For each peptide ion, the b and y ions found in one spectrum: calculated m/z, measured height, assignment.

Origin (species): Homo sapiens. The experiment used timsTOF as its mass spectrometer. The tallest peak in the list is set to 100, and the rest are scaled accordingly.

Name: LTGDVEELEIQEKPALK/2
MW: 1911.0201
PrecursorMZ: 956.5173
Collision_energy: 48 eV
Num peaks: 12
387.187 44 b4
428.287 16 y4
486.256 66 b5
556.382 62 y5
615.298 63 b6
744.341 58 b7
813.483 100 y7
857.425 18 b8
926.567 28 y8
1168.694 14 y10
1227.610 36 b11
1297.736 25 y11

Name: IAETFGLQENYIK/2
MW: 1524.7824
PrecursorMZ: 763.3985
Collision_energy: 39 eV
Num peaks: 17
185.128 100 b2
260.197 76 y2
314.171 23 b3
415.219 45 b4
423.260 42 y3
537.303 63 y4
562.287 90 b5
619.309 62 b6
666.346 93 y5
732.393 83 b7
794.404 87 y6
907.488 37 y7
964.510 86 y8
1103.537 9 b10
1111.578 51 y9
1212.626 37 y10
1341.668 32 y11

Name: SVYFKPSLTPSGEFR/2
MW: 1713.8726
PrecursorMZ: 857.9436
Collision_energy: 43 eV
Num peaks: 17
322.187 67 y2
350.171 64 b3
497.239 40 b4
508.251 29 y4
595.283 18 y5
625.334 33 b5
692.336 84 y6
722.387 30 b6
793.384 25 y7
809.419 66 b7
906.468 26 y8
922.503 30 b8
993.500 50 y9
1023.551 65 b9
1090.553 100 y10
1218.648 30 y11
1365.716 14 y12

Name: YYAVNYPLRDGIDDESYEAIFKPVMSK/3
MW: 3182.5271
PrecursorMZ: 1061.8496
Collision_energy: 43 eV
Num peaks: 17
327.134 32 b2
398.171 44 b3
497.239 37 b4
561.307 40 y5
575.320 51 y10^2
689.401 49 y6
700.368 100 y12^2
774.346 37 b6
836.470 29 y7
949.554 53 y8
1017.958 47 b17^2
1020.591 41 y9
1082.479 95 b18^2
1117.997 17 b19^2
1205.602 51 y21^2
1255.611 42 b10
1312.632 38 b11